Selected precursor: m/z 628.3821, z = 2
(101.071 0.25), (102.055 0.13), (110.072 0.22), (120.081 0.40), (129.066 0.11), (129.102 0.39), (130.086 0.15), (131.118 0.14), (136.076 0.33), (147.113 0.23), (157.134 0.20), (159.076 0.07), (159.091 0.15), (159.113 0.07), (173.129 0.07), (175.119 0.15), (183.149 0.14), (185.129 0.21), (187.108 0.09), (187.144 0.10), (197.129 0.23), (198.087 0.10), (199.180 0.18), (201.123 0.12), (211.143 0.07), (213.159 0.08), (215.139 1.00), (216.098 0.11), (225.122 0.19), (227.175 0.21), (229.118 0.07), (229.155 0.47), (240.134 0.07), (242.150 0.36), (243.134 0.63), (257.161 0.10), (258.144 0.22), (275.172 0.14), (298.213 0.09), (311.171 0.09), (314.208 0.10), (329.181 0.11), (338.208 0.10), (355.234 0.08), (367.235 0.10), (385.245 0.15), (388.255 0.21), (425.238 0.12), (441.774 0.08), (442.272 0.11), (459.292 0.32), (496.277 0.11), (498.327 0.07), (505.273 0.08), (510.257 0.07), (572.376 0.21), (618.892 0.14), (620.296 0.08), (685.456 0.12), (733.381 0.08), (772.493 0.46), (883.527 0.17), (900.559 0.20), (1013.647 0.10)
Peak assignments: {"y1 +K": 147.113, "y2 +Q": 275.172, "y3 +L": 388.255, "y4 +A": 459.292, "y5 +L": 572.376, "y6 +L": 685.456, "y7 +S": 772.493, "y8 +Q": 900.559, "b2 +EL": 243.134, "y1-H2O": 129.102, "y1-NH3": 130.086, "y2-H2O": 257.161, "y2-NH3": 258.144, "y8-NH3": 883.527, "y8-H2O²⁺": 441.774, "b2-H2O": 225.122, "b3-H2O": 338.208, "a1": 102.055, "a2": 215.139, "internal LA-CO": 157.134, "internal SL-CO": 173.129, "internal LA": 185.129, "internal QS-H2O": 198.087, "internal LL-CO": 199.180, "internal SL": 201.123, "internal QS": 216.098, "internal LL": 227.175, "internal LQ": 242.150, "internal LLA": 298.213, "internal LQS-H2O": 311.171, "internal SLL": 314.208, "internal LQS": 329.181, "internal LLQ": 355.234, "internal SLLA": 385.245, "Q immonium": 101.071}
Best candidate: ELLQSLLALQK, probability 0.99
Modified residues: none; Molecular formula: C57H102N14O17; Monoisotopic mass: 1254.7547 Da; Intensity explained: 65%; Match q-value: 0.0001; From protein: TIM2 protein (timeout, Q9NAX2)

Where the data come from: Material from Drosophila melanogaster was analysed. The peptides result from digestion with trypsin. Acquisition: HCD on Q Exactive.